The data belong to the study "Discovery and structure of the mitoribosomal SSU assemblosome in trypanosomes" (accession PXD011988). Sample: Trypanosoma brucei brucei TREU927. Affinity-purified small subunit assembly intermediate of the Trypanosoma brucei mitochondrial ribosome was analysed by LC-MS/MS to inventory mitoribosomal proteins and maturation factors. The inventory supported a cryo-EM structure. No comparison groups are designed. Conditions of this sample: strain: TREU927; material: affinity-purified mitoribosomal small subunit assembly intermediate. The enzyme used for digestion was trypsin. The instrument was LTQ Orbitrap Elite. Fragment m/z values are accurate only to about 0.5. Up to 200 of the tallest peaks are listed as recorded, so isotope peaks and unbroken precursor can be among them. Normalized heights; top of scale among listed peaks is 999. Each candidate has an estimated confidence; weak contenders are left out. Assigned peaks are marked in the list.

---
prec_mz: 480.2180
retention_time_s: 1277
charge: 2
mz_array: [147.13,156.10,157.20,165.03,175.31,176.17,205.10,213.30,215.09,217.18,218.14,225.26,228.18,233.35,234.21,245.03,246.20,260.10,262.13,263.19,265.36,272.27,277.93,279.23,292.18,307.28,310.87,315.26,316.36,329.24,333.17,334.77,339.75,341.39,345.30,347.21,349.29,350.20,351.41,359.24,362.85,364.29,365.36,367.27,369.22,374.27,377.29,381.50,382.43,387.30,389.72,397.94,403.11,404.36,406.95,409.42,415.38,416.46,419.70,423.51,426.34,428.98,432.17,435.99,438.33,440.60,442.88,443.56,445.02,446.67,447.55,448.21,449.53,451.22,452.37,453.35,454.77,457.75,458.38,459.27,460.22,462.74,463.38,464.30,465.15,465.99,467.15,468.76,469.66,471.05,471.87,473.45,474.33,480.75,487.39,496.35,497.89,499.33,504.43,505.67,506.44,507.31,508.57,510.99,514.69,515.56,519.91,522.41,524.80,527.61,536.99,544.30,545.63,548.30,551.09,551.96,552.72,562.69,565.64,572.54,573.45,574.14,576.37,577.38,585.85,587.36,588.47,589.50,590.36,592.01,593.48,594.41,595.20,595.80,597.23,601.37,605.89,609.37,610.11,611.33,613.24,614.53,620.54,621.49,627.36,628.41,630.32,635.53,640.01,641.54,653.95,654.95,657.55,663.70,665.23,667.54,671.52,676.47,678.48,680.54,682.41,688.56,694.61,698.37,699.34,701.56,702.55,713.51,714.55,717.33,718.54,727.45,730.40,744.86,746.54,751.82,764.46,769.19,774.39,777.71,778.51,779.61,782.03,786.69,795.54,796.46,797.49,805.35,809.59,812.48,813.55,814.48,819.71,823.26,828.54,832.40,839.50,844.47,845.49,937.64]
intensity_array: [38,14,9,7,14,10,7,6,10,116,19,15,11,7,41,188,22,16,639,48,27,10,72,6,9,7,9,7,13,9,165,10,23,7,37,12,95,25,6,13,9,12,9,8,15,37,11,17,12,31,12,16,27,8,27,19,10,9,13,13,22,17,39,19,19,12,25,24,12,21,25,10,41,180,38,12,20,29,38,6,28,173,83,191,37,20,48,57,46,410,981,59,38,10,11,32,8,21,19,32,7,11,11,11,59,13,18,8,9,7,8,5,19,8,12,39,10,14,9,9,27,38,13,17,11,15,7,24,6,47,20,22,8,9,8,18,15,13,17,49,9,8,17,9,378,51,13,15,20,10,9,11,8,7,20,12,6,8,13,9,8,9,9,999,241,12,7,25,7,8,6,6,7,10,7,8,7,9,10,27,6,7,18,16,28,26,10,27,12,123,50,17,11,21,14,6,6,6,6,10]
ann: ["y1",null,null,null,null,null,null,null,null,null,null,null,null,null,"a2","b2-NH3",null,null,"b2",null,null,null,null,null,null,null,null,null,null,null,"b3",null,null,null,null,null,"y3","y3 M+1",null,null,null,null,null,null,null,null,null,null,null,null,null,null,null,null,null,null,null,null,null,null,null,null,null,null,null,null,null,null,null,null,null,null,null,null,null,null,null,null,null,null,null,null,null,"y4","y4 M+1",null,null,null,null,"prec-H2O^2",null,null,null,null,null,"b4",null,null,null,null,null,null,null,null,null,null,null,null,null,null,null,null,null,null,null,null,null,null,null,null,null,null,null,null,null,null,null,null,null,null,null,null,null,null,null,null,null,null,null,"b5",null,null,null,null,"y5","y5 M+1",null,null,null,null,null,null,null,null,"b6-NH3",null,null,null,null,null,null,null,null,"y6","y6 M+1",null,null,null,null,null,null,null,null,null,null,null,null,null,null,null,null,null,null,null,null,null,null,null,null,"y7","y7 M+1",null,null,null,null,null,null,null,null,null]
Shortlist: {"FNAYDAMK": 0.99}
Error: -0.4 ppm
Cleavages seen: 6 of 7
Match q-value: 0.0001
Observed mass: 958.421 Da
Order taken from the database: A6-M7